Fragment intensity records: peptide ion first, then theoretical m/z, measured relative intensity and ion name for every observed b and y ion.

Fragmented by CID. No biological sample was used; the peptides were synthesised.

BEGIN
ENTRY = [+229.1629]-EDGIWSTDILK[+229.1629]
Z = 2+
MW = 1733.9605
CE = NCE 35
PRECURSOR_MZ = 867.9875
Mass  int  ion
359.213  14.0  b1
376.276  44.0  y1
474.240  92.0  b2
489.360  28.0  y2
531.261  30.0  b3
602.444  95.0  y3
644.345  48.0  b4
688.885  2.0  y10++
717.471  17.0  y4
818.518  16.0  y5
830.425  30.0  b5
905.551  37.0  y6
917.457  13.0  b6
1018.504  3.0  b7
1091.630  66.0  y7
1133.531  100.0  b8
1204.714  7.0  y8
1246.615  17.0  b9
1261.735  73.0  y9
1359.699  18.0  b10
1376.762  13.0  y10
END

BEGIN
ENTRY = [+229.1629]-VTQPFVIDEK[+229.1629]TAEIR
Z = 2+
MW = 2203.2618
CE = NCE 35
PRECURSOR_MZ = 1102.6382
Mass  int  ion
329.239  7.0  b1
417.246  1.0  y3
430.286  8.0  b2
488.283  2.0  y4
538.319  4.0  y7++
558.345  36.0  b3
589.330  6.0  y5
595.833  1.0  y8++
652.375  2.0  y9++
655.398  3.0  b4
701.909  3.0  y10++
775.443  4.0  y11++
802.466  16.0  b5
808.477  1.0  b10++
823.969  26.0  y12++
887.999  4.0  y13++
894.519  3.0  b12++
901.534  24.0  b6
938.523  29.0  y14++
946.588  25.0  y6
959.040  19.0  b13++
1014.619  17.0  b7
1015.582  33.0  b14++
1075.631  100.0  y7
1129.646  59.0  b8
1190.658  12.0  y8
1258.688  7.0  b9
1303.742  16.0  y9
1402.810  9.0  y10
1549.879  4.0  y11
1615.946  3.0  b10
1646.932  56.0  y12
1716.994  2.0  b11
1774.990  1.0  y13
1788.031  1.0  b12
1876.038  13.0  y14
1917.073  7.0  b13
END

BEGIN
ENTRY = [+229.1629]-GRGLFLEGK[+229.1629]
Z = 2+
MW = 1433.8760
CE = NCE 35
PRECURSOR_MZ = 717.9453
Mass  int  ion
287.192  3.0  b1
376.276  21.0  y1
380.737  1.0  b5++
433.297  100.0  y2
437.279  2.0  b6++
443.293  28.0  b2
500.314  3.0  b3
501.800  10.0  b7++
530.311  7.0  b8++
562.340  19.0  y3
574.853  8.0  y8++
613.398  6.0  b4
675.424  17.0  y4
760.467  9.0  b5
822.492  18.0  y5
873.551  15.0  b6
935.576  9.0  y6
992.598  70.0  y7
1002.593  88.0  b7
1059.615  13.0  b8
1148.699  2.0  y8
END

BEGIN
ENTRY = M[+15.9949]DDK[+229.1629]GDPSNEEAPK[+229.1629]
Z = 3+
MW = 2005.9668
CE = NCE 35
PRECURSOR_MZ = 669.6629
Mass  int  ion
237.168  2.0  y2++
376.276  7.0  y1
454.205  7.0  b6++
458.750  4.0  y6++
473.328  100.0  y2
502.731  1.0  b7++
544.366  30.0  y3
546.247  7.0  b8++
550.793  73.0  y8++
603.269  13.0  b9++
608.306  3.0  y9++
636.817  11.0  y10++
673.408  1.0  y4
732.312  26.0  b11++
735.354  6.0  b4
767.830  80.0  b12++
802.451  8.0  y5
815.446  4.0  y11++
816.356  2.0  b13++
872.960  3.0  y12++
907.403  38.0  b6
916.494  5.0  y6
1100.578  2.0  y8
END

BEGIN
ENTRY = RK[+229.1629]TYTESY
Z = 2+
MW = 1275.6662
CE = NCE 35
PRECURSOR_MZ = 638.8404
Mass  int  ion
182.081  1.0  y1
269.113  5.0  y2
389.742  5.0  b4++
440.266  16.0  b5++
499.203  2.0  y4
504.787  100.0  b6++
514.366  3.0  b2
548.303  39.0  b7++
560.790  3.0  y7++
615.414  7.0  b3
778.477  2.0  b4
879.525  3.0  b5
1008.568  7.0  b6
1095.600  4.0  b7
1120.572  22.0  y7
END

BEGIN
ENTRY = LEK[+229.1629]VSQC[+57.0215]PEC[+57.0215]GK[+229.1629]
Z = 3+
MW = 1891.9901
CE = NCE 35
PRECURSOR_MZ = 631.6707
Mass  int  ion
243.134  1.2  b2
297.168  6.1  y3++
300.700  2.4  b3++
350.234  1.2  b4++
361.689  23.2  y4++
376.276  12.2  y1
393.750  2.4  b5++
410.215  92.7  y5++
433.297  39.0  y2
457.779  11.0  b6++
490.231  58.5  y6++
537.794  30.5  b7++
554.260  11.0  y7++
586.321  19.5  b8++
593.328  48.8  y3
597.776  18.3  y8++
600.392  37.8  b3
647.310  2.4  y9++
650.842  18.3  b9++
699.460  15.9  b4
722.370  18.3  y4
730.857  13.4  b10++
759.368  9.8  b11++
786.492  13.4  b5
819.423  100.0  y5
825.939  4.9  y10++
914.551  29.3  b6
979.454  15.9  y6
1074.582  36.6  b7
1107.512  2.4  y7
1194.544  1.2  y8
END

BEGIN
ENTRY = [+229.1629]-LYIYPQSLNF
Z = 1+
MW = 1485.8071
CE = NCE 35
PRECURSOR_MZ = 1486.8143
Mass  int  ion
506.318  24.0  b2
619.402  47.0  b3
705.357  17.0  y6
782.465  100.0  b4
868.420  14.0  y7
879.518  2.0  b5
981.504  1.0  y8
1007.576  17.0  b6
1094.608  21.0  b7
1144.567  4.0  y9
1207.692  28.0  b8
1321.735  36.0  b9
END

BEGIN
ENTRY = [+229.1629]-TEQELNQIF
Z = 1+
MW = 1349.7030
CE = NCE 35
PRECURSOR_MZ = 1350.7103
Mass  int  ion
460.260  5.0  b2
588.319  8.0  b3
717.362  24.0  b4
830.446  23.0  b5
944.489  29.0  b6
1072.547  93.0  b7
1185.631  100.0  b8
END

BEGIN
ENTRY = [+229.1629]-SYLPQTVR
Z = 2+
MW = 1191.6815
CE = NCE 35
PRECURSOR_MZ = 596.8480
Mass  int  ion
175.119  8.0  y1
274.187  4.0  y2
317.202  15.0  b1
357.219  2.0  y6++
375.235  4.0  y3
480.266  100.0  b2
503.294  3.0  y4
600.346  12.0  y5
690.402  3.0  b4
713.430  22.0  y6
818.461  30.0  b5
876.494  35.0  y7
919.509  25.0  b6
1018.577  18.0  b7
END

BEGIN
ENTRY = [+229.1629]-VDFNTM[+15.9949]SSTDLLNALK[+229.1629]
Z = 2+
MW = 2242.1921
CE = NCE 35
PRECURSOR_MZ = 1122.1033
Mass  int  ion
376.276  37.5  y1
444.266  37.5  b2
489.360  12.5  y2
560.397  12.5  y3
591.334  12.5  b3
674.440  37.5  y4
787.524  12.5  y5
806.425  12.5  b5
900.608  100.0  y6
1015.635  12.5  y7
1203.715  12.5  y9
1290.747  25.0  y10
1343.599  37.5  b10
1799.941  12.5  y14
1867.931  12.5  b15
END